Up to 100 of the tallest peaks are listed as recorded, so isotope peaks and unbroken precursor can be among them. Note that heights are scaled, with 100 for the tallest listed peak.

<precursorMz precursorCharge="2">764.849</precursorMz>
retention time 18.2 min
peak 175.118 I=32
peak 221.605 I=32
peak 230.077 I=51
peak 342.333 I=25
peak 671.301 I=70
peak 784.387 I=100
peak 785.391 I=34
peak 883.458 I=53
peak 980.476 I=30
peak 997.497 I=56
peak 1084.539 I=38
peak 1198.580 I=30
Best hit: DNTNSNVINNHMR
Estimated probability: 0.99
Elemental formula: C59H97N23O23S | Intensity explained: 90% | Bonds covered: 8 of 12 | Precursor neutral mass: 1527.683 Da | Order not fixed by the main ion series: D1-N2, N9-M12
Peak assignments:
175.12 y1
230.08 b2
671.30 y5
784.39 y6
785.39 y6 M+1
883.46 y7
980.48 y8-NH3
997.50 y8
1084.54 y9
1198.58 y10

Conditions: Conditions of this sample: organism: Plasmodium falciparum. Proteins were proteolysed with trypsin. Note that fragmentation was by HCD.